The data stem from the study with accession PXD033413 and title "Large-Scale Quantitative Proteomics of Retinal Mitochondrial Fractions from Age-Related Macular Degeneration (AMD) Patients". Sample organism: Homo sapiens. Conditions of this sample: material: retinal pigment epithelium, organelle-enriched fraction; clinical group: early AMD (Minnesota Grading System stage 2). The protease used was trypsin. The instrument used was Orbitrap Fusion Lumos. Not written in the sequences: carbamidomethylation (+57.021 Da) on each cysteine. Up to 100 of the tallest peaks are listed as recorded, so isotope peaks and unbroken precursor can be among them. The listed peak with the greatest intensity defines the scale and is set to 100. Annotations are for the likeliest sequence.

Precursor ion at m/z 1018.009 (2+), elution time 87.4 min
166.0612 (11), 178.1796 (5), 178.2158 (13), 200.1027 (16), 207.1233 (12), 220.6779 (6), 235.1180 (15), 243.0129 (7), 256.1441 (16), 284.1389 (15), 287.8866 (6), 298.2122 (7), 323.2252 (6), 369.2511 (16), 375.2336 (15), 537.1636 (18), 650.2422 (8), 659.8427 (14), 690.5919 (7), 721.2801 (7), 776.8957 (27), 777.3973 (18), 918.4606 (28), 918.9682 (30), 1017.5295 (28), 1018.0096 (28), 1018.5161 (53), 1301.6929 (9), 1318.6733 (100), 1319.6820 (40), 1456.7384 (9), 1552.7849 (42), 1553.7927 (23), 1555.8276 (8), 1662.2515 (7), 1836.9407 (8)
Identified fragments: [(1318.67, "y(12)"), (1018.52, "precursor^2+i"), (1552.78, "y(14)"), (1319.68, "y(12)+i"), (918.97, "y(16)^2+i"), (918.46, "y(16)^2"), (1018.01, "precursor^2"), (776.90, "y(14)^2"), (1553.79, "y(14)+i"), (777.40, "y(14)^2+i"), (256.14, "int(PW-CO)"), (200.10, "b(2)"), (235.12, "int(PH)"), (375.23, "y(3)"), (284.14, "int(PW)"), (659.84, "y(12)^2"), (207.12, "int(PH-CO)")]
Candidates:
* AQPWPHPGQSQLFADLSR: tentative